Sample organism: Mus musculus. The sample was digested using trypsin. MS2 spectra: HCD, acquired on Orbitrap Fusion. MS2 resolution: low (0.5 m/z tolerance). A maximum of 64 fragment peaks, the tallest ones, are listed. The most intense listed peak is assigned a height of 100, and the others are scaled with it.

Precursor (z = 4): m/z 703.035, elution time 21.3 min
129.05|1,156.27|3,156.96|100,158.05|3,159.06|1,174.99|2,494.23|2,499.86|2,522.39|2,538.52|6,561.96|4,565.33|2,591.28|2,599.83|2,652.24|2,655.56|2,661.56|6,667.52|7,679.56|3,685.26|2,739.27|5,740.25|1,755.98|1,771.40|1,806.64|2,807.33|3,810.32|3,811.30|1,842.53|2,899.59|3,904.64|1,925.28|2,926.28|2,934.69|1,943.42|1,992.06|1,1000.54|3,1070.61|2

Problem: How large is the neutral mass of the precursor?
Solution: Evaluating 4 × (m/z − 1.00728) gives 2808.111 Da.

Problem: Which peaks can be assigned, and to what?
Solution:
156.96 b2++ or y1-H2O
174.99 y1
494.23 y4
522.39 b8++
652.24 y6
739.27 y7
740.25 y7 iso1
810.32 y8
811.30 y8 iso1
842.53 b14++
899.59 b15++
1000.54 b17++

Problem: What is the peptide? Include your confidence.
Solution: RRYESYGMHSDDDANSDASSACSER, probability 0.99

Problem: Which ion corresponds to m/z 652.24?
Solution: The ion y6 accounts for m/z 652.24: the last 6 residues (SACSER), charge 1+.